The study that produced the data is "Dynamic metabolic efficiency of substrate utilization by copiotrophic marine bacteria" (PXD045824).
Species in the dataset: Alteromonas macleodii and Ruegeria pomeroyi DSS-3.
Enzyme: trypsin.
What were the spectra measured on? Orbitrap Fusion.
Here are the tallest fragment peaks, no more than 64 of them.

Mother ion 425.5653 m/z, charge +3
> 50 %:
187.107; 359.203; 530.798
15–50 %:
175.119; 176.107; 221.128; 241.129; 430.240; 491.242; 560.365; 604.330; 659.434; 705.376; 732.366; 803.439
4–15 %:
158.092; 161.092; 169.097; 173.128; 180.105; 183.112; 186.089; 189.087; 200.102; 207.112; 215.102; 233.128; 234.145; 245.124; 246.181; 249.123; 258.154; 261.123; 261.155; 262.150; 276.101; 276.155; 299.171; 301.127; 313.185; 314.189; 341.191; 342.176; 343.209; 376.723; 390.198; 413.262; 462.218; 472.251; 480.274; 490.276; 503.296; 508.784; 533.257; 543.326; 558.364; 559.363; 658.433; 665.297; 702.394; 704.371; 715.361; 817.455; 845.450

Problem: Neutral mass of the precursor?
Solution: Taking the proton mass 1.00728 off the m/z and then multiplying by 3 gives 1273.674 Da.

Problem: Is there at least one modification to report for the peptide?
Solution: No modification to report.

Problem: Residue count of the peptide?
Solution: The peptide has 11 residues.

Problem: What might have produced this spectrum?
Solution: DVTRPYLAPSR
Probability correct: 99%

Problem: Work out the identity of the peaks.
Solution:
ion	m/z
y9++	530.798
a2	187.107
y3	359.203
y1	175.119
y4	430.240
y7	803.439
b6	732.366
y3++	180.105
y3-NH3	342.176
a7	817.455
b7	845.450
a6	704.371
internal-TR	258.154
y5	543.326
y2	262.150
b2	215.102
b4	472.251
internal-AP	169.097
internal-PY-CO	233.128
y8++	480.274
y1-NH3	158.092
y3-H2O	341.191
internal-PY	261.123
y2-NH3	245.124
y4-NH3++	207.112